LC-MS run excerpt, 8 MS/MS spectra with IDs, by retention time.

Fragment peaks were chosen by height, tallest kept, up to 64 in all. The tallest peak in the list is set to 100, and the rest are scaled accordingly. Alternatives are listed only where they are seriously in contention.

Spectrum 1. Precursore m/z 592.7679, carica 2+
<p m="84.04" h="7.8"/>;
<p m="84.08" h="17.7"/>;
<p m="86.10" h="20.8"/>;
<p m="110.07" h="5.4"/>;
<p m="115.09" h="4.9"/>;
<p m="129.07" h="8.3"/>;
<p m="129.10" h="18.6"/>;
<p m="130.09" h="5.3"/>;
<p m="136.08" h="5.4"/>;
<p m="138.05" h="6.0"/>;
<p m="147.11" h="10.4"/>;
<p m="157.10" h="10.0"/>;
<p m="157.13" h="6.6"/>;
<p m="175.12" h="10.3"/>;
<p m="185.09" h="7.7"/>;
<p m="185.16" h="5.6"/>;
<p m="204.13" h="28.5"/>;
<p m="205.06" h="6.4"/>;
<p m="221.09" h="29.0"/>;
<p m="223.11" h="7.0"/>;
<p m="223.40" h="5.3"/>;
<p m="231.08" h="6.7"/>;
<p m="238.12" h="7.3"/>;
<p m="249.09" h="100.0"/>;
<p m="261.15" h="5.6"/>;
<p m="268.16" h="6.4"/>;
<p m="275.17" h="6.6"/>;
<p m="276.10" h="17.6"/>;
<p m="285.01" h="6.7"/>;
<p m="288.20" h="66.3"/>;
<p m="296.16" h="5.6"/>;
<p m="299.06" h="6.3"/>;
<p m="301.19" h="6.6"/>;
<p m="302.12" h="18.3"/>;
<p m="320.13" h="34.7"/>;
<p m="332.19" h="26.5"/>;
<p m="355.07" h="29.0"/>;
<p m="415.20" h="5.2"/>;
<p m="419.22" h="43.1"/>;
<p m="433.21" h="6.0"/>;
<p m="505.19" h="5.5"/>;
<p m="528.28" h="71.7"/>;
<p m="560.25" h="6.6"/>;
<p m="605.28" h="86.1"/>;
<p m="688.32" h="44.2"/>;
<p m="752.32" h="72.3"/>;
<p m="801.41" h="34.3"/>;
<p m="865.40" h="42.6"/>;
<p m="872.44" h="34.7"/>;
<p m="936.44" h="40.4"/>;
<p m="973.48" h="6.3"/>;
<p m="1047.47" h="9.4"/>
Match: M[Oxidation]TALM[Oxidation]GESGAGK (99%)
Calculated monoisotopic mass: 1183.5213 Da
Mass error: -0.1 ppm
Explained intensity: 71%
Fragment annotation: Imm-E-H2O = 84.04, Imm-K-NH3 = 84.08, Imm-L/I = 86.10, int GA = 129.07, y1-H2O+ = 129.10, y1-NH3+ = 130.09, y1+ = 147.11, b2-CH4SO+ = 185.09, y2+ = 204.13, int M[Oxidation]G = 205.06, a2+ = 221.09, b2-H2O+ = 231.08, b2+ = 249.09, y3+ = 275.17, b3-H2O+ = 302.12, b3+ = 320.13, y4+ = 332.19, b4-H2O+ = 415.20, y5+ = 419.22, b4+ = 433.21, y7+ = 605.28, y8-CH4SO+ = 688.32, y8+ = 752.32, y9-CH4SO+ = 801.41, y9+ = 865.40, y10-CH4SO+ = 872.44, y10+ = 936.44, y11-CH4SO+ = 973.48

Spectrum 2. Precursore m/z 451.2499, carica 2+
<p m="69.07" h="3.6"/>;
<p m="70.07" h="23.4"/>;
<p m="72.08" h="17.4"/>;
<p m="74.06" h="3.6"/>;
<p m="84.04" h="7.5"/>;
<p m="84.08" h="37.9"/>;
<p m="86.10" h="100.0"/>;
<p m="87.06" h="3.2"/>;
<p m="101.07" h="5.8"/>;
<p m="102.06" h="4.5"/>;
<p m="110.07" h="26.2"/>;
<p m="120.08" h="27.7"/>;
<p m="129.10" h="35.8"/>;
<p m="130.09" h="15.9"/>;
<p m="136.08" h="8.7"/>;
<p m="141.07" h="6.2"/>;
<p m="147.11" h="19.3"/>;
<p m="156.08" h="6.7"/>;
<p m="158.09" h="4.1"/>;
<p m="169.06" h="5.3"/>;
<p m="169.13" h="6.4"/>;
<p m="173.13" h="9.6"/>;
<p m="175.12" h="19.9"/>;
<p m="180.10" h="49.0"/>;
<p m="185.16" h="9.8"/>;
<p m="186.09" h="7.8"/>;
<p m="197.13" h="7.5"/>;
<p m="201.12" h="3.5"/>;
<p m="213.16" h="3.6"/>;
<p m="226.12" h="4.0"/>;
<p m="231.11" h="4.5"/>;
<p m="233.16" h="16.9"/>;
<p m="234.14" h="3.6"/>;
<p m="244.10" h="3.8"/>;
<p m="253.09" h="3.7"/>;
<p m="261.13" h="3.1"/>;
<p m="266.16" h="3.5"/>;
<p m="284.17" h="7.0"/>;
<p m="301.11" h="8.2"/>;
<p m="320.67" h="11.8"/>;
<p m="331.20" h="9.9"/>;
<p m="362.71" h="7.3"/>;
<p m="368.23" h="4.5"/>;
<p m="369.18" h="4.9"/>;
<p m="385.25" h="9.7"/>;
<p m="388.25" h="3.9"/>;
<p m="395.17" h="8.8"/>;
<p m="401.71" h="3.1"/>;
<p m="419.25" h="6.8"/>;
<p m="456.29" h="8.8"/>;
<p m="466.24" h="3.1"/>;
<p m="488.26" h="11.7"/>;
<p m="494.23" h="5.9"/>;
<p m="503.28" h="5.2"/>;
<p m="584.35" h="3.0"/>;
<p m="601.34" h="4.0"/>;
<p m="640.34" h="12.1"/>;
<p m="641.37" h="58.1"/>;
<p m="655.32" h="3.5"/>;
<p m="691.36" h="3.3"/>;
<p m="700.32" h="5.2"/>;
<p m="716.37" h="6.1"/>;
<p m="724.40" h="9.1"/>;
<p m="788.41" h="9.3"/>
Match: IM[Oxidation]GQAPIR (99%)
Calculated monoisotopic mass: 900.4851 Da
Mass error: +0.1 ppm
Explained intensity: 37%
Fragment annotation: Imm-P = 70.07, Imm-Q-NH3 = 84.04, Imm-L/I = 86.10, Imm-Q = 101.07, y1-NH3+ = 158.09, y1+ = 175.12, b2-CH4SO+ = 197.13, b2+ = 261.13, y3-NH3+ = 368.23, y3+ = 385.25, precursor-CH4SO++ = 419.25, y4+ = 456.29, y5+ = 584.35, y6+ = 641.37, y7-CH4SO+ = 724.40, y7+ = 788.41

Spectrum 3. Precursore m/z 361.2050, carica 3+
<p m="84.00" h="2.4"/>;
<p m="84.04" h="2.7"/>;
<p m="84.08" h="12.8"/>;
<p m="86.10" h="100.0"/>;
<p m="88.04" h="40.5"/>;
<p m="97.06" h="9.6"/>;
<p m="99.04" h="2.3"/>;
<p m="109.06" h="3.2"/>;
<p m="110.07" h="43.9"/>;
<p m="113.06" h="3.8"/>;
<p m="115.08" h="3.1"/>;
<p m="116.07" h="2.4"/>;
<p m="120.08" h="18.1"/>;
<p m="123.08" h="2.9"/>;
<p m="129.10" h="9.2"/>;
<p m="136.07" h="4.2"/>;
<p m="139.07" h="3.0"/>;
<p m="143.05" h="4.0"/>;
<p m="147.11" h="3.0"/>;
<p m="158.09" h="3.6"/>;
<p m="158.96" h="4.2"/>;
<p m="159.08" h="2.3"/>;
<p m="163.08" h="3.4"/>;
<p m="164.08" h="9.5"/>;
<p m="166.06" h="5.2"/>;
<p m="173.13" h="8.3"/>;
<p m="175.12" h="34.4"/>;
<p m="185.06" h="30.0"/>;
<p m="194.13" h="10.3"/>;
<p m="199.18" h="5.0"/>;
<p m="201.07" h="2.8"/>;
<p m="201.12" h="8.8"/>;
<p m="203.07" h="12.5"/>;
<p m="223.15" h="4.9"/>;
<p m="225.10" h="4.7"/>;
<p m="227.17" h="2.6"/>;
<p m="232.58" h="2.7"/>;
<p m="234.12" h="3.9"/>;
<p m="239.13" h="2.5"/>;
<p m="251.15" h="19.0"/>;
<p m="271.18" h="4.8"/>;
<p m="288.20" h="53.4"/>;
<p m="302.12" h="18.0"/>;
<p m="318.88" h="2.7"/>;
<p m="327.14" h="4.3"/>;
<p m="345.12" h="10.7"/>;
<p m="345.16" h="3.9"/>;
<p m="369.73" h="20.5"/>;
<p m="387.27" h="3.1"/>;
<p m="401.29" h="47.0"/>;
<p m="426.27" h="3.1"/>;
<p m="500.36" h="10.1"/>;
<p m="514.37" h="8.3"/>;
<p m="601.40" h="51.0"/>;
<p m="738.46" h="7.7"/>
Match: DDLHSILIR (99%)
Calculated monoisotopic mass: 1080.5928 Da
Mass error: +0.4 ppm
Explained intensity: 69%
Fragment annotation: Imm-L/I = 86.10, a1+ = 88.04, Imm-H = 110.07, y1-NH3+ = 158.09, int SI-CO = 173.13, y1+ = 175.12, int IL-CO = 199.18, int SI = 201.12, a2+ = 203.07, int LH-CO = 223.15, int HS = 225.10, int IL = 227.17, int LH = 251.15, y2-NH3+ = 271.18, y2+ = 288.20, y6++ = 369.73, y3+ = 401.29, y7++ = 426.27, y4+ = 514.37, y5+ = 601.40, y6+ = 738.46

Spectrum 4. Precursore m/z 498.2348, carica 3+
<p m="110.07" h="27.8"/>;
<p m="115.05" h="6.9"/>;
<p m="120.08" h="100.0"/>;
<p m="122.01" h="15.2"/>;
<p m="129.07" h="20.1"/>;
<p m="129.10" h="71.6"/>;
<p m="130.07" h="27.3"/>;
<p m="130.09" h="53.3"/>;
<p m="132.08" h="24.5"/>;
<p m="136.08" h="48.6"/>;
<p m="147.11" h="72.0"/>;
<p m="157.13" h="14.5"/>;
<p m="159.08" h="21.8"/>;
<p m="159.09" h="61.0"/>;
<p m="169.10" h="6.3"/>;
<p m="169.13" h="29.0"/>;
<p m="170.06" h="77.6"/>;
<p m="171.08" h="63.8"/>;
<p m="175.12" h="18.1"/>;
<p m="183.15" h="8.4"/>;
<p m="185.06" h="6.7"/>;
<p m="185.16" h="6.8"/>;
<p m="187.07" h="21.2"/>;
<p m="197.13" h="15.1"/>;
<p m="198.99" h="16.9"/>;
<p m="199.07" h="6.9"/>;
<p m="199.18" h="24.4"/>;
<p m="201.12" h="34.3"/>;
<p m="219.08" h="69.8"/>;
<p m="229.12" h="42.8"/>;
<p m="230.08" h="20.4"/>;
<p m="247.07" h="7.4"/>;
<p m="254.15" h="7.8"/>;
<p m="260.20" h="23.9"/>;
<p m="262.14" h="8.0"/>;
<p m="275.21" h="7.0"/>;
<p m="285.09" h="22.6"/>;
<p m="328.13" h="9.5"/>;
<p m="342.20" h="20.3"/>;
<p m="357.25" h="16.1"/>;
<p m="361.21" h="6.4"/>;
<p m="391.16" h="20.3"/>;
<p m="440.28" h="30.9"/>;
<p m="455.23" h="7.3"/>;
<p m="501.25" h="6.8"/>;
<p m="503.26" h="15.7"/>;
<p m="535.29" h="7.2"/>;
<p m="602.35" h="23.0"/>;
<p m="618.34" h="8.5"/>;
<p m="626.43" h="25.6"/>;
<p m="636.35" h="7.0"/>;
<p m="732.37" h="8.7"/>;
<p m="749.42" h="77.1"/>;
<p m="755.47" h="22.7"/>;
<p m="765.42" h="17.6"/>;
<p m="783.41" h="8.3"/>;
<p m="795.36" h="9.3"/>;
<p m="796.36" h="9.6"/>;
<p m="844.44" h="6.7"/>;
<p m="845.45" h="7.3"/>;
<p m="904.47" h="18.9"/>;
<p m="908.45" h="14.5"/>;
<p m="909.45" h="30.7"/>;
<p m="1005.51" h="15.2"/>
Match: WDADTC[Methylthio]ELRPIK (99%)
Calculated monoisotopic mass: 1491.6850 Da
Mass error: -1.6 ppm
Explained intensity: 25%
Fragment annotation: y1-H2O+ = 129.10, y1-NH3+ = 130.09, y1+ = 147.11, Imm-W = 159.09, y2+ = 260.20, y3+ = 357.25, y8++ = 503.26, y5+ = 626.43, y6+ = 755.47, y7+ = 904.47, y8+ = 1005.51

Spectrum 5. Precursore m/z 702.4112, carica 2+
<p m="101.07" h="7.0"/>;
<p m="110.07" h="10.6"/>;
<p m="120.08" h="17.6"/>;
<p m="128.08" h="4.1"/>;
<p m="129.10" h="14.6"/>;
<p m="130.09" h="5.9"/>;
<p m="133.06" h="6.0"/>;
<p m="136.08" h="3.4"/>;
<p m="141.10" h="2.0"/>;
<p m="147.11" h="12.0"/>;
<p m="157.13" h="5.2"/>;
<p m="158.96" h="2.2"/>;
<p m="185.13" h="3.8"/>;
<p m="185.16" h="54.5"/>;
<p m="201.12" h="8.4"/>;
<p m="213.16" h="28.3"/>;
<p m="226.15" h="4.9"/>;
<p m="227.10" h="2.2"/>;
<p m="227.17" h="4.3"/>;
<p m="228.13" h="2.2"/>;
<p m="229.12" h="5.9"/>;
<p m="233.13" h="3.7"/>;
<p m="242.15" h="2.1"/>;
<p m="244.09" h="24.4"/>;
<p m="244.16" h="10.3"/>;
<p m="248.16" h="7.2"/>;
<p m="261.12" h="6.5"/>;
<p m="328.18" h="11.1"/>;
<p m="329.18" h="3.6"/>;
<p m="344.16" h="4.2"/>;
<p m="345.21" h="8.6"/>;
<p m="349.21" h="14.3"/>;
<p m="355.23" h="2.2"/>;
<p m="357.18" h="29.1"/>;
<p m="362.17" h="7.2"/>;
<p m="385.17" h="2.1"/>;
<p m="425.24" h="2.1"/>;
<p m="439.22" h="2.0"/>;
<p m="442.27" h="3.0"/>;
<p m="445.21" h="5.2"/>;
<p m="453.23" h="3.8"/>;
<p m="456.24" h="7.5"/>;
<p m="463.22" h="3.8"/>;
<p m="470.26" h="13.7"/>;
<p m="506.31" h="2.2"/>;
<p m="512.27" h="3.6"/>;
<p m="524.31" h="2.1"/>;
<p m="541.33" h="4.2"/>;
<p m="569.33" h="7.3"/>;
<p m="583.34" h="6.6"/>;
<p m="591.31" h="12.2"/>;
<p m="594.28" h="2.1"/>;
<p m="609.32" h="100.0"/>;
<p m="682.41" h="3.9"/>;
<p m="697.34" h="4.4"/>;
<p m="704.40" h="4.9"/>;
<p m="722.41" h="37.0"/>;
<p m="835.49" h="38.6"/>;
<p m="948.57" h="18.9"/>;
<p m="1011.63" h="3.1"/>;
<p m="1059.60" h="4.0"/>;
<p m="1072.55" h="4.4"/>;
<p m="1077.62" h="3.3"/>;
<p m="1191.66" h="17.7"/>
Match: VLDQLLLPYTTK (99%)
Calculated monoisotopic mass: 1402.8072 Da
Mass error: +0.5 ppm
Explained intensity: 80%
Fragment annotation: Imm-Q = 101.07, y1-H2O+ = 129.10, y1-NH3+ = 130.09, Imm-Y = 136.08, y1+ = 147.11, a2+ = 185.16, int LD-CO = 201.12, b2+ = 213.16, int LL = 227.17, int LD = 229.12, int PY-CO = 233.13, int QL = 242.15, int DQ = 244.09, y2+ = 248.16, int PY = 261.12, b3+ = 328.18, int PYT-H2O = 344.16, y3+ = 349.21, int QLL = 355.23, int LDQ = 357.18, int PYT = 362.17, b4+ = 456.24, int PYTT = 463.22, int LDQL = 470.26, y4+ = 512.27, a5+ = 541.33, b5+ = 569.33, y5-H2O+ = 591.31, y5+ = 609.32, b6+ = 682.41, y6-H2O+ = 704.40, y6+ = 722.41, y7+ = 835.49, y8+ = 948.57, y9-NH3+ = 1059.60, y10+ = 1191.66

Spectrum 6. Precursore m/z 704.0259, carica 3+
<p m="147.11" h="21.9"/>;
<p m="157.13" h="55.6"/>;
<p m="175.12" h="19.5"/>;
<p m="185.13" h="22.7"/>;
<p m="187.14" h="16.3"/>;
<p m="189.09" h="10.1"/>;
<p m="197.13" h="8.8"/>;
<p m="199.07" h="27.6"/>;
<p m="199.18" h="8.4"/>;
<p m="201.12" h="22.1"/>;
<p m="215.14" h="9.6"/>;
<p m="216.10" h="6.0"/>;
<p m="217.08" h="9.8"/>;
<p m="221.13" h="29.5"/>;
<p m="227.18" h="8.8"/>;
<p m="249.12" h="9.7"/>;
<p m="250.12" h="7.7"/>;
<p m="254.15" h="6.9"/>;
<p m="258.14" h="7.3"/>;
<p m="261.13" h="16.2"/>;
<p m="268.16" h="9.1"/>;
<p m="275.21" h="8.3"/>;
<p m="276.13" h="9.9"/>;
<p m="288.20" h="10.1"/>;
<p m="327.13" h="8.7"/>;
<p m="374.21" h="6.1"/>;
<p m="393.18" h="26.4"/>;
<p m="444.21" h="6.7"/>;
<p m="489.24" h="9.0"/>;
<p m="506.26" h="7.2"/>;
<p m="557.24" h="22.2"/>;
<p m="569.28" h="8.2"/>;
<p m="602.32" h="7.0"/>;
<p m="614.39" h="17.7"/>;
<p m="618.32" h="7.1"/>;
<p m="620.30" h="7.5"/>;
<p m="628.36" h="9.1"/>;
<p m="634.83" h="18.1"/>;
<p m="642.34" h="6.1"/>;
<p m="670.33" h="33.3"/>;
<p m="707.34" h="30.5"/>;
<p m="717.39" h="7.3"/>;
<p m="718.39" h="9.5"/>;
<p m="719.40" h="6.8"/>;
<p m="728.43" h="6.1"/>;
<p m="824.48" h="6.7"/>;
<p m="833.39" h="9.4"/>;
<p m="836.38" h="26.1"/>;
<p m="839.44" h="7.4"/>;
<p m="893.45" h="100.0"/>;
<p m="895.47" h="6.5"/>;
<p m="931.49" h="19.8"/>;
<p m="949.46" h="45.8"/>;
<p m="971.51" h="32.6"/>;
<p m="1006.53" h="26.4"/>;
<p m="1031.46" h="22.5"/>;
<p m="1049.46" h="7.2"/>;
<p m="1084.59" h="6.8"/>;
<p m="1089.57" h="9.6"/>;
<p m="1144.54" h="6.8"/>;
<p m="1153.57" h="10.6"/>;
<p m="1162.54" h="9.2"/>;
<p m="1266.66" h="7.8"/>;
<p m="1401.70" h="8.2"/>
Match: DTQSAIDLLM[Oxidation]IPNLHEQR (90%)
Calculated monoisotopic mass: 2109.0525 Da
Mass error: +1.6 ppm
Explained intensity: 26%
Fragment annotation: y1+ = 175.12, a2+ = 189.09, b2-H2O+ = 199.07, b2+ = 217.08, y4-H2O++ = 276.13, b3-H2O+ = 327.13, int DLLM[Oxidation] = 489.24, y4+ = 569.28, y7+ = 893.45, y8+ = 1006.53, y9-CH4SO+ = 1089.57, y9+ = 1153.57, y10+ = 1266.66

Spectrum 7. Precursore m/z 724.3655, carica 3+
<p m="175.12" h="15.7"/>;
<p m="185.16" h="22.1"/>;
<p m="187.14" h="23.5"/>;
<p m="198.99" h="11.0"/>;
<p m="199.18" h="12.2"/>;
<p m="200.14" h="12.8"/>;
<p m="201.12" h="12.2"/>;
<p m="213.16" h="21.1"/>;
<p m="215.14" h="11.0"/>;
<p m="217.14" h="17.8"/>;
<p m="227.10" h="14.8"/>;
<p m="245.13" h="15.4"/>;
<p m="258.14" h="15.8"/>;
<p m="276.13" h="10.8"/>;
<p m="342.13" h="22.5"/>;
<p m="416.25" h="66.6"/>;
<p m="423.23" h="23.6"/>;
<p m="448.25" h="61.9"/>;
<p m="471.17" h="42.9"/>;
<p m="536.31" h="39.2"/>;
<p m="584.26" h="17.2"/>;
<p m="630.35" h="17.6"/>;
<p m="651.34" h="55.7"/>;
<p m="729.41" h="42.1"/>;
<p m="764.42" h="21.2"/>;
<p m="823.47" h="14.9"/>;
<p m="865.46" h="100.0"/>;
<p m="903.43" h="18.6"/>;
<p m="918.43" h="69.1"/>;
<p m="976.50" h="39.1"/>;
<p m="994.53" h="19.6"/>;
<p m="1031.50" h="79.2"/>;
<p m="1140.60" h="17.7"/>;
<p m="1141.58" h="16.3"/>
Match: KYGVPEDELFQTIDLFEK (90%)
Calculated monoisotopic mass: 2170.0834 Da
Mass error: -4.0 ppm
Explained intensity: 68%
Fragment annotation: int TI-CO = 187.14, int TI = 215.14, int PE = 227.10, y2-H2O+ = 258.14, int FQ = 276.13, int PED = 342.13, y3+ = 423.23, b4+ = 448.25, int PEDE = 471.17, y4+ = 536.31, int PEDEL = 584.26, y5+ = 651.34, y6+ = 764.42, y7+ = 865.46, y15-NH3++ = 903.43, b8+ = 918.43, y8-NH3+ = 976.50, b9+ = 1031.50, y9+ = 1140.60

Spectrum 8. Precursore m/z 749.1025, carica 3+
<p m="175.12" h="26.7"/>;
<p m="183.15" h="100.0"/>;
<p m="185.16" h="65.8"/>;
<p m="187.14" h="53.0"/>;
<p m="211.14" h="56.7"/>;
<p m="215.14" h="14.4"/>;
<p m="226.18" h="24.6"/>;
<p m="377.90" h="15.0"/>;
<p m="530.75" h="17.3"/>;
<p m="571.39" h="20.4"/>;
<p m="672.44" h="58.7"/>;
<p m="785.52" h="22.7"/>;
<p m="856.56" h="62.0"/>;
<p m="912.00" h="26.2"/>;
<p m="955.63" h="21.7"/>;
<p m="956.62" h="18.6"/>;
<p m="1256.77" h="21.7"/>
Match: LVPLPIC[Methylthio]HANSVVALTGLLIR (90%)
Calculated monoisotopic mass: 2244.2850 Da
Mass error: +0.3 ppm
Explained intensity: 84%
Fragment annotation: y1+ = 175.12, int PL-CO = 183.15, a2+ = 185.16, int LT-CO = 187.14, int PL = 211.14, int LT = 215.14, y5+ = 571.39, y6+ = 672.44, y7+ = 785.52, y8+ = 856.56, y17++ = 912.00, y9+ = 955.63

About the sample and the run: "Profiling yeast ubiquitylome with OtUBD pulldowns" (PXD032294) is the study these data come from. The origin of the sample is Saccharomyces cerevisiae. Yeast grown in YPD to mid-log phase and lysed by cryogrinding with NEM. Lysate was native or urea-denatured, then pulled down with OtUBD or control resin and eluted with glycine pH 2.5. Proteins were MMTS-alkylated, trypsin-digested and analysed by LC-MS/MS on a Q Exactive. Recorded for this sample: material: whole cell lysate, affinity pulldown eluate; medium: YPD; time: mid-exponential phase. Proteolysis was carried out with trypsin. Acquired on Q Exactive.